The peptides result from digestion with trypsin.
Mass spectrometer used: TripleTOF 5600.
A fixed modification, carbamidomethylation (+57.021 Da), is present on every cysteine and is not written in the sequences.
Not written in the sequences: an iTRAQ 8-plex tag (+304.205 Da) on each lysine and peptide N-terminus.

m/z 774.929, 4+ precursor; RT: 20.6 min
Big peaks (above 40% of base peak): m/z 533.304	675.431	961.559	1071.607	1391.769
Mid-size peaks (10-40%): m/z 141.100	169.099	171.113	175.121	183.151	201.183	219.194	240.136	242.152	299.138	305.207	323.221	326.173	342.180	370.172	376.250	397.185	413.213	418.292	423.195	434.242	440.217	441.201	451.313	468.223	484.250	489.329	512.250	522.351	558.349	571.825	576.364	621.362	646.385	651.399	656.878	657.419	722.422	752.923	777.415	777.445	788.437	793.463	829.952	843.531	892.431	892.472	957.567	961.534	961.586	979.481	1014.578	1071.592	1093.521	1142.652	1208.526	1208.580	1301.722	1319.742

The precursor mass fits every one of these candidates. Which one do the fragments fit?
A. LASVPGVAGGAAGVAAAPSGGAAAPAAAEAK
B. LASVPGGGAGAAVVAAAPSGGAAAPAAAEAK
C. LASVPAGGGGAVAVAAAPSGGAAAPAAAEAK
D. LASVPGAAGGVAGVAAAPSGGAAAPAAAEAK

C, which is LASVPAGGGGAVAVAAAPSGGAAAPAAAEAK.

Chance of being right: 0.99
Fragment annotation:
ion	m/z
internal PSGGA	370.17
b1+	418.29
y1+	451.31
b2+	489.33
y2+	522.35
b3-H2O+	558.35
b3+	576.36
y3+	651.40
b4-H2O+	657.42
b4+	675.43
y4+	722.42
y5+	793.46
b6+	843.53
b8+	957.57
y7+	961.56
b9+	1014.58
b10+	1071.61
b11+	1142.65